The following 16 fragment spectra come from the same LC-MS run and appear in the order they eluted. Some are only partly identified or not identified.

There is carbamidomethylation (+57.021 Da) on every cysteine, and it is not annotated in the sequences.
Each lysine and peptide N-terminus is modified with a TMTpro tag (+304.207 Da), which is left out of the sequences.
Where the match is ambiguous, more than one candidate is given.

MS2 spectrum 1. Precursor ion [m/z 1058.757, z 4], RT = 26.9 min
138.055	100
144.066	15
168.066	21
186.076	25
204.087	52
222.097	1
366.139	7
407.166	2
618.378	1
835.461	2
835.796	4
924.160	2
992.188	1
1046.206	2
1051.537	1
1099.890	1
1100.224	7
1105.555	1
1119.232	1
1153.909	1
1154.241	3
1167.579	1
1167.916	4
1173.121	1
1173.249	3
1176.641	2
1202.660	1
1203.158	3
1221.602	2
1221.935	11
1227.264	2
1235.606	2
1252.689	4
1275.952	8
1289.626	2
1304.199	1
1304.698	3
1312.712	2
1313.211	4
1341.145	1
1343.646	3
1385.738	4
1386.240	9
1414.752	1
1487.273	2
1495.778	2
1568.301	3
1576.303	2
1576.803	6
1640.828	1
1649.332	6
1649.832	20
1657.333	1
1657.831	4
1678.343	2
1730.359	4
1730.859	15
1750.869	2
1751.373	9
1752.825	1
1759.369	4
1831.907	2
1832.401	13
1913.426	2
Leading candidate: unassigned

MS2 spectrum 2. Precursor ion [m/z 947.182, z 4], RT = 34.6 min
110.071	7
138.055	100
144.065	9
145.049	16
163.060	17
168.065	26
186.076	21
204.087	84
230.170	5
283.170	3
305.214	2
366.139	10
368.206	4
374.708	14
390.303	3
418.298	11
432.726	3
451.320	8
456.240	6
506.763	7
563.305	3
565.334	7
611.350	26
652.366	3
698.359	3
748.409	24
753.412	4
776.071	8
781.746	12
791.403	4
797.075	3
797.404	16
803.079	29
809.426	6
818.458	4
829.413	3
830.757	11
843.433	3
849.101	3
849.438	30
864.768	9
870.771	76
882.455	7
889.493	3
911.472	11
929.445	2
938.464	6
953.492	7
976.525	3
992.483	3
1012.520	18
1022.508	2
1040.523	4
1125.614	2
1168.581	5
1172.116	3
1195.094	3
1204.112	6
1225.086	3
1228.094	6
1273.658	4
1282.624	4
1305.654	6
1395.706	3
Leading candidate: LM[Oxidation]STEASQN[Glycan:HexNAc2Hex6]ITYHCK (prob. 90%)
Peak identities:
451.320	y1 +K
611.350	y2 +C
748.409	y3 +H
374.708	y3++
911.472	y4 +Y
456.240	y4++
1012.520	y5 +T
506.763	y5++
563.305	y6++ +I
418.298	b1 +L
565.334	b2 +M[Oxidation]
652.366	b3 +S
753.412	b4 +T
882.455	b5 +E
953.492	b6 +A
1040.523	b7 +S
1168.581	b8 +Q
1282.624	b9 +N
1395.706	b10 +I
818.458	b5-CH4SO
889.493	b6-CH4SO
976.525	b7-CH4SO
1022.508	b7-H2O
390.303	a1
138.055	oxonium HexNAc fragment
144.065	oxonium HexNAc fragment
168.065	oxonium HexNAc-2H2O
186.076	oxonium HexNAc-H2O
204.087	oxonium HexNAc
366.139	oxonium HexHexNAc
803.079	Y0+++
870.771	Y1+++
938.464	Y2+++
992.483	Y3+++
1204.112	Y0++
1305.654	Y1++
110.071	Imm-H
305.214	tag ion

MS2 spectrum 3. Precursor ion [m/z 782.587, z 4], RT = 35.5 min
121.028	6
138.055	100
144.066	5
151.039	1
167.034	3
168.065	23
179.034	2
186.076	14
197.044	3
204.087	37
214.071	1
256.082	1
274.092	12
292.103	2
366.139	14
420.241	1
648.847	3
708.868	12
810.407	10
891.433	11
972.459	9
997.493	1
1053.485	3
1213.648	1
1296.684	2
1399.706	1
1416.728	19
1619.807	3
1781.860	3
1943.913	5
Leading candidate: unknown

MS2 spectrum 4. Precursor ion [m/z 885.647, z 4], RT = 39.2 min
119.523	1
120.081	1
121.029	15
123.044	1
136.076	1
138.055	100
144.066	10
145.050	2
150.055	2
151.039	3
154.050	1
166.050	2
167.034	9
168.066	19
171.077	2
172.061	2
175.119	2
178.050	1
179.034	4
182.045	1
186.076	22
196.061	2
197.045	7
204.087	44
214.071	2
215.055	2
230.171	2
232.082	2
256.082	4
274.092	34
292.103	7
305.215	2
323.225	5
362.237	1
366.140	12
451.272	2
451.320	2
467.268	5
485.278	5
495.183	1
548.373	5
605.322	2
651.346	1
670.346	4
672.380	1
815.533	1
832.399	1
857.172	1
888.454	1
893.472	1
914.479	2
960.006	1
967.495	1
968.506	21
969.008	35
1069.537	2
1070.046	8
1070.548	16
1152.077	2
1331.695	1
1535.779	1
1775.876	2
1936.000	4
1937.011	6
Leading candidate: no peptide assigned

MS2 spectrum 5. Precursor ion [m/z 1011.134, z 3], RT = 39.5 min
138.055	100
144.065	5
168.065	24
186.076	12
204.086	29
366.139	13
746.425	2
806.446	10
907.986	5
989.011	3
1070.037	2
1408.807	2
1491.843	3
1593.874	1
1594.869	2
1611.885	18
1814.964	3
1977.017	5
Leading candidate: unidentified

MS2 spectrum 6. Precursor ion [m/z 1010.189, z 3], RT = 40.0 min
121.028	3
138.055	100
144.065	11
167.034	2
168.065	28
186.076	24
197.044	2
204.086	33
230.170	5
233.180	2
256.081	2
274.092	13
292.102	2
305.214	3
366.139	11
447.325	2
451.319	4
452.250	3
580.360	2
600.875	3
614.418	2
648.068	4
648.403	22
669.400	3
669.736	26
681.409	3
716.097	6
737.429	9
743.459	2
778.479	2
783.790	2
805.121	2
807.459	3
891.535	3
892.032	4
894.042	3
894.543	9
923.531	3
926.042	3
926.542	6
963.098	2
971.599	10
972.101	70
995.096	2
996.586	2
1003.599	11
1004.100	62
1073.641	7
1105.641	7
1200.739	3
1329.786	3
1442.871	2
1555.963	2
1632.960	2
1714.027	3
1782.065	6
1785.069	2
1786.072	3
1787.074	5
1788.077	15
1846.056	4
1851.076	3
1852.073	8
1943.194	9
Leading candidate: M[Oxidation]ILESKTEK with O-linked sugar of composition HexNAc2Hex2NeuAc1 (+1021.360 Da); the site is not settled (prob. 90%)
Peak identities:
451.319	y1 +K
580.360	y2 +E
681.409	y3 +T
1200.739	y5 +SK
600.875	y5++
1329.786	y6 +E
1442.871	y7 +L
1555.963	y8 +I
778.479	y8++
452.250	b1 +M[Oxidation]
807.459	b4 +ILE
614.418	b3-CH4SO
743.459	b4-CH4SO
138.055	oxonium HexNAc fragment
144.065	oxonium HexNAc fragment
168.065	oxonium HexNAc-2H2O
186.076	oxonium HexNAc-H2O
204.086	oxonium HexNAc
274.092	oxonium NeuAc-H2O
292.102	oxonium NeuAc
366.139	oxonium HexHexNAc
669.736	Y0+++
737.429	Y1+++
1004.100	Y0++
1105.641	Y1++
305.214	tag ion

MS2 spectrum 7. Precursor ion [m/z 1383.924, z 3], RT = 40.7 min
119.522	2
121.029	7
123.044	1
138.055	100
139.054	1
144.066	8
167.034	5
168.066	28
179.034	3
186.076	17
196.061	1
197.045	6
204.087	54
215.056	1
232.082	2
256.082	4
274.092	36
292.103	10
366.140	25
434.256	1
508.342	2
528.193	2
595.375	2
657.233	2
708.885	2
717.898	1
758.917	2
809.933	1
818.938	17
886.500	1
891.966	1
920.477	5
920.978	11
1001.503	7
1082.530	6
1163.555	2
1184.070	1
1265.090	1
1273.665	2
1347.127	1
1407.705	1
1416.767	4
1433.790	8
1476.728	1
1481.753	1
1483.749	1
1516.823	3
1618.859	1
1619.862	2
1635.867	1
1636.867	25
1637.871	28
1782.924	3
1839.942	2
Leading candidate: EN[Glycan:HexNAc5Hex6Fuc1NeuAc2]GSFSGK (prob. 90%)
Peak identities:
508.342	y2 +GK
595.375	y3 +S
886.500	y6 +GSF
434.256	b1 +E
138.055	oxonium HexNAc fragment
144.066	oxonium HexNAc fragment
168.066	oxonium HexNAc-2H2O
186.076	oxonium HexNAc-H2O
204.087	oxonium HexNAc
274.092	oxonium NeuAc-H2O
292.103	oxonium NeuAc
366.140	oxonium HexHexNAc
528.193	oxonium Hex2HexNAc
657.233	oxonium HexHexNAcNeuAc
818.938	Y1++
891.966	Y1+Fuc++
920.477	Y2++
1001.503	Y3++
1082.530	Y4++
1163.555	Y5++
1433.790	Y0
1636.867	Y1
1782.924	Y1+Fuc
1839.942	Y2
920.978	Y2++ 13C
1637.871	Y1 13C

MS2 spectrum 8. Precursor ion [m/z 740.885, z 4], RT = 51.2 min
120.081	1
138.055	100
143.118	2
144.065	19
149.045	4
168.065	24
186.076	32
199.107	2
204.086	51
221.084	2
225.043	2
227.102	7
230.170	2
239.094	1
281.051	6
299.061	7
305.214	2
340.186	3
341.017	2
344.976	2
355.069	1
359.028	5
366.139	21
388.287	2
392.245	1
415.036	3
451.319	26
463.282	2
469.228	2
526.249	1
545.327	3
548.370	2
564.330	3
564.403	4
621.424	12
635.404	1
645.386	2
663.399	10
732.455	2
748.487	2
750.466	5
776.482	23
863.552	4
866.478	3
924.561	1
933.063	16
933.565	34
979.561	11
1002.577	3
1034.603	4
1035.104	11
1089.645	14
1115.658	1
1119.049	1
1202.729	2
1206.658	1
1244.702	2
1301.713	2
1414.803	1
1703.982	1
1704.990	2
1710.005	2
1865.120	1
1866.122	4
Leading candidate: SATVIPEIEGIK plus O-linked sugar of composition HexNAc3Hex3 (+1095.397 Da), site not determined (prob. 90%)
Peak identities:
451.319	y1 +K
564.403	y2 +I
621.424	y3 +G
750.466	y4 +E
863.552	y5 +I
1089.645	y7 +PE
545.327	y7++
1202.729	y8 +I
392.245	b1 +S
463.282	b2 +A
564.330	b3 +T
663.399	b4 +V
776.482	b5 +I
1002.577	b7 +PE
1115.658	b8 +I
1244.702	b9 +E
1301.713	b10 +G
1414.803	b11 +I
732.455	y4-H2O
645.386	b4-H2O
635.404	a4
748.487	a5
138.055	oxonium HexNAc fragment
144.065	oxonium HexNAc fragment
168.065	oxonium HexNAc-2H2O
186.076	oxonium HexNAc-H2O
204.086	oxonium HexNAc
366.139	oxonium HexHexNAc
933.063	Y0++
1034.603	Y1++
1865.120	Y0
199.107	internal PE-CO
227.102	internal PE
340.186	internal IPE
469.228	internal PEIE
526.249	internal PEIEG
305.214	tag ion
933.565	Y0++ 13C

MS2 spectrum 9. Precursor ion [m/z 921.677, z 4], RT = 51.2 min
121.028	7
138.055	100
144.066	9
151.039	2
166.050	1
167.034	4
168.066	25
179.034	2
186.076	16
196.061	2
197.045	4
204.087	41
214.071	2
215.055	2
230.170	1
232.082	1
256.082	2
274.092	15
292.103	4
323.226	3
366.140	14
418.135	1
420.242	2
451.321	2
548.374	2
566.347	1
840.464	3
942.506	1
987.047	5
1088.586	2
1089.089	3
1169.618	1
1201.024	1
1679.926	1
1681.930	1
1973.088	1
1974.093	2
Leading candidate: N[Glycan:HexNAc4Hex5NeuAc1]VTAQICIDK (prob. 90%)
Peak identities:
451.321	y1 +K
566.347	y2 +D
420.242	y4++ +CI
138.055	oxonium HexNAc fragment
144.066	oxonium HexNAc fragment
168.066	oxonium HexNAc-2H2O
186.076	oxonium HexNAc-H2O
204.087	oxonium HexNAc
274.092	oxonium NeuAc-H2O
292.103	oxonium NeuAc
366.140	oxonium HexHexNAc
987.047	Y1++
1088.586	Y2++
1169.618	Y3++
1973.088	Y1
1089.089	Y2++ 13C
1974.093	Y1 13C

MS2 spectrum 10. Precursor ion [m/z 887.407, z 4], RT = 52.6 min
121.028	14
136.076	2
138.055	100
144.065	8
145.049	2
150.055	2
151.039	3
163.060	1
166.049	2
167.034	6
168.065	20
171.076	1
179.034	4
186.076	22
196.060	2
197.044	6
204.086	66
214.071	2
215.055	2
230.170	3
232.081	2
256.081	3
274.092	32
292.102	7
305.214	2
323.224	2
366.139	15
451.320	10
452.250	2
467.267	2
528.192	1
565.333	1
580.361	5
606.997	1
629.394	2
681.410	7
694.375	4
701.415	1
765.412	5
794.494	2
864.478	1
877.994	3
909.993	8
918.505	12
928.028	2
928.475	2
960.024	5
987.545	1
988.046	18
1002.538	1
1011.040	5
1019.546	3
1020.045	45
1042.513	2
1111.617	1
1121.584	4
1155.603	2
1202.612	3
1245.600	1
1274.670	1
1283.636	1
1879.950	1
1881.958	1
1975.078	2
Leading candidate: M[Oxidation]LEAYN[Glycan:HexNAc3Hex5NeuAc1]LTEK (prob. 90%)
Peak identities:
451.320	y1 +K
580.361	y2 +E
681.410	y3 +T
794.494	y4 +L
452.250	b1 +M[Oxidation]
565.333	b2 +L
694.375	b3 +E
765.412	b4 +A
928.475	b5 +Y
1042.513	b6 +N
1155.603	b7 +L
701.415	b4-CH4SO
864.478	b5-CH4SO
138.055	oxonium HexNAc fragment
144.065	oxonium HexNAc fragment
168.065	oxonium HexNAc-2H2O
186.076	oxonium HexNAc-H2O
204.086	oxonium HexNAc
274.092	oxonium NeuAc-H2O
292.102	oxonium NeuAc
366.139	oxonium HexHexNAc
528.192	oxonium Hex2HexNAc
918.505	Y0++
1020.045	Y1++
1121.584	Y2++
1202.612	Y3++
1283.636	Y4++
136.076	Imm-Y
305.214	tag ion

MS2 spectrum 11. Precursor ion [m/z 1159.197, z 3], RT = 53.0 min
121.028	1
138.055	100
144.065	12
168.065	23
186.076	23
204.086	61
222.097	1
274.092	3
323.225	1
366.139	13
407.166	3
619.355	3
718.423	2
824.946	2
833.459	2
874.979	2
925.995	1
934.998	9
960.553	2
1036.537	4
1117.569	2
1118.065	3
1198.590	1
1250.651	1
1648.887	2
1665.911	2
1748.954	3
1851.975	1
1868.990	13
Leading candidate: NASEIEVPFVTR with an N-glycan of about 1810 Da, composition not settled (prob. 90%)
Peak identities:
619.355	y5
718.423	y6 +V
960.553	y8 +IE
138.055	oxonium HexNAc fragment
144.065	oxonium HexNAc fragment
168.065	oxonium HexNAc-2H2O
186.076	oxonium HexNAc-H2O
204.086	oxonium HexNAc
366.139	oxonium HexHexNAc
833.459	Y0++
934.998	Y1++
1036.537	Y2++
1117.569	Y3++
1198.590	Y4++
1665.911	Y0
1868.990	Y1
1118.065	Y3++ 13C

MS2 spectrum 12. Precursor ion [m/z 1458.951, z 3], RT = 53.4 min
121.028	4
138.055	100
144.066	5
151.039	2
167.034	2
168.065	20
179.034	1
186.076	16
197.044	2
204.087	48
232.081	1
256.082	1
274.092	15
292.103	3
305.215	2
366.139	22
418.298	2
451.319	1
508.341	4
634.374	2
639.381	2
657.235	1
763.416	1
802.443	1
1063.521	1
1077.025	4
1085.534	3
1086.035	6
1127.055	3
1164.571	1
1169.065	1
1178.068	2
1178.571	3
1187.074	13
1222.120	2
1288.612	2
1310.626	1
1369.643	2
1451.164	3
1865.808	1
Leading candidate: ISEEN[Glycan:HexNAc4Hex5NeuAc2]ETTCYMGK (prob. 90%)
Peak identities:
451.319	y1 +K
508.341	y2 +G
639.381	y3 +M
802.443	y4 +Y
1063.521	y6 +TC
1164.571	y7 +T
418.298	b1 +I
634.374	b3 +SE
763.416	b4 +E
138.055	oxonium HexNAc fragment
144.066	oxonium HexNAc fragment
168.065	oxonium HexNAc-2H2O
186.076	oxonium HexNAc-H2O
204.087	oxonium HexNAc
274.092	oxonium NeuAc-H2O
292.103	oxonium NeuAc
366.139	oxonium HexHexNAc
657.235	oxonium HexHexNAcNeuAc
1085.534	Y0++
1187.074	Y1++
1288.612	Y2++
1369.643	Y3++
305.215	tag ion
1086.035	Y0++ 13C

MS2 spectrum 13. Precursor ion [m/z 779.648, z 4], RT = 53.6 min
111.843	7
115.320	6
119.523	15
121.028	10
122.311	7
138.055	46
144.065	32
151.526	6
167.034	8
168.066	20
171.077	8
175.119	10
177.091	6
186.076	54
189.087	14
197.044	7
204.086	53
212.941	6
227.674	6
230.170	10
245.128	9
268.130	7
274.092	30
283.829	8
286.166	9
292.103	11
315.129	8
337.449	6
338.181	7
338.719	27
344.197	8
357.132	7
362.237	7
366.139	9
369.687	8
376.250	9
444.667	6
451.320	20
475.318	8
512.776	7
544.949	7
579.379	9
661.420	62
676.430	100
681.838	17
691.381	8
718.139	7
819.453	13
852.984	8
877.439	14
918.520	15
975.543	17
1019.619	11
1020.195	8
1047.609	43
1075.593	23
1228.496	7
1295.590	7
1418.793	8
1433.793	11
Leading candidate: ATLAPSETPFVPQK, carrying O-linked sugar of composition HexNAc2Hex2NeuAc1 (+1021.360 Da) at an undetermined site (prob. 90%)
Peak identities:
451.320	y1 +K
579.379	y2 +Q
676.430	y3 +P
338.719	y3++
1019.619	y6 +PFV
1433.793	y10
376.250	b1 +A
661.420	b4 +TLA
1075.593	b8
1418.793	b11 +PFV
138.055	oxonium HexNAc fragment
144.065	oxonium HexNAc fragment
168.066	oxonium HexNAc-2H2O
186.076	oxonium HexNAc-H2O
204.086	oxonium HexNAc
274.092	oxonium NeuAc-H2O
292.103	oxonium NeuAc
366.139	oxonium HexHexNAc
1047.609	Y0++
245.128	internal PF
344.197	internal PFV

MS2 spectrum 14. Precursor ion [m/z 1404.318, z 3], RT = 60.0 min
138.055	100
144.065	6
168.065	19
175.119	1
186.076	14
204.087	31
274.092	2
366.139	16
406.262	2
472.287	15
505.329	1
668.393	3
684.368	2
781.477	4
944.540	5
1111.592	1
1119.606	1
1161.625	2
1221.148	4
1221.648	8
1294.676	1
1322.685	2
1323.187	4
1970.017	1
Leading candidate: TVYLYPNQTGLPDPLSR carrying about 1972 Da of N-glycan of unsettled composition, taking the precursor as the M+1 isotope peak (prob. 90%)
Peak identities:
175.119	y1 +R
472.287	y4 +PLS
684.368	y6 +PD
1294.676	y12
406.262	b1 +T
505.329	b2 +V
668.393	b3 +Y
781.477	b4 +L
944.540	b5 +Y
138.055	oxonium HexNAc fragment
144.065	oxonium HexNAc fragment
168.065	oxonium HexNAc-2H2O
186.076	oxonium HexNAc-H2O
204.087	oxonium HexNAc
366.139	oxonium HexHexNAc
1119.606	Y0++
1221.148	Y1++
1322.685	Y2++
1221.648	Y1++ 13C
1323.187	Y2++ 13C

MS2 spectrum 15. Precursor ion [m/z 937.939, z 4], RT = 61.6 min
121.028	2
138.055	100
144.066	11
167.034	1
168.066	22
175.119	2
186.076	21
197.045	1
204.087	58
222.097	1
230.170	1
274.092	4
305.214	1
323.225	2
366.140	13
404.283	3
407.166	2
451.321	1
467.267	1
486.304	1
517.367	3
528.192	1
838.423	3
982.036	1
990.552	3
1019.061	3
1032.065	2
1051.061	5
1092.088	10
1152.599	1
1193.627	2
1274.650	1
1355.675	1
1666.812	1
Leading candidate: VLPVNVTDYCQLVR with an N-glycan of about 1769 Da, composition not settled (prob. 90%)
Peak identities:
175.119	y1 +R
838.423	y6
404.283	b1 +V
517.367	b2 +L
138.055	oxonium HexNAc fragment
144.066	oxonium HexNAc fragment
168.066	oxonium HexNAc-2H2O
186.076	oxonium HexNAc-H2O
204.087	oxonium HexNAc
366.140	oxonium HexHexNAc
528.192	oxonium Hex2HexNAc
990.552	Y0++
1092.088	Y1++
1193.627	Y2++
1274.650	Y3++
1355.675	Y4++
305.214	tag ion

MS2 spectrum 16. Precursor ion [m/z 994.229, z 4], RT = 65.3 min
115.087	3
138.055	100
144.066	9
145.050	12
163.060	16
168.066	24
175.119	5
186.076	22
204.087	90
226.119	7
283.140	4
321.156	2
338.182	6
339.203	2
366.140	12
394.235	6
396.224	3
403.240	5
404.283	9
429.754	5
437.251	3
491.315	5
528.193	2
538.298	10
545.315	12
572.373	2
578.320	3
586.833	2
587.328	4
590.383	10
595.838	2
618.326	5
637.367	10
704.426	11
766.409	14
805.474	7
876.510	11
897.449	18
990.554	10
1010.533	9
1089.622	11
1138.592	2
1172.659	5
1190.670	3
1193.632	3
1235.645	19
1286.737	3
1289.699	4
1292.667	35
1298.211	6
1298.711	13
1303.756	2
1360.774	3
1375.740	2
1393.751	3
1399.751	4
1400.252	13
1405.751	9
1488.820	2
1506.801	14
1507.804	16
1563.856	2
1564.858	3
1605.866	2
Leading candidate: VSVNTAN[Glycan:HexNAc2Hex6]VTLGPQLMEVTVYR (prob. 90%)
Peak identities:
175.119	y1 +R
338.182	y2 +Y
437.251	y3 +V
538.298	y4 +T
637.367	y5 +V
766.409	y6 +E
897.449	y7 +M
1010.533	y8 +L
1138.592	y9 +Q
1235.645	y10 +P
618.326	y10++
1292.667	y11 +G
1405.751	y12 +L
1506.801	y13 +T
1605.866	y14 +V
404.283	b1 +V
491.315	b2 +S
590.383	b3 +V
704.426	b4 +N
805.474	b5 +T
876.510	b6 +A
990.554	b7 +N
1089.622	b8 +V
1190.670	b9 +T
1303.756	b10 +L
1360.774	b11 +G
321.156	y2-NH3
572.373	b3-H2O
1172.659	b9-H2O
1286.737	b10-NH3
138.055	oxonium HexNAc fragment
144.066	oxonium HexNAc fragment
168.066	oxonium HexNAc-2H2O
186.076	oxonium HexNAc-H2O
204.087	oxonium HexNAc
366.140	oxonium HexHexNAc
528.193	oxonium Hex2HexNAc
1298.211	Y0++
1399.751	Y1++
226.119	internal PQ
283.140	internal GPQ
339.203	internal PQL
396.224	internal LGPQ
1298.711	Y0++ 13C
1507.804	y13 13C

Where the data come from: Sample from Homo sapiens. Glycoproteomic profiling of human aortic valve leaflets to study extracellular matrix and proteoglycan (hyalectan) remodeling in calcific aortic valve disease. Control valves from transplant donors were compared with noncalcified and calcified regions of diseased valves, multiplexed by TMTpro labelling with a pooled reference channel. Sample details: material: aortic valve leaflet; extract: guanidine HCl extract, glycopeptide enriched (HILIC-Z); multiplexed groups: control valve, noncalcified and calcified regions of diseased valve, pooled reference. The digest was prepared with trypsin. Peptides were fragmented with HCD and the spectra were recorded on Orbitrap Ascend.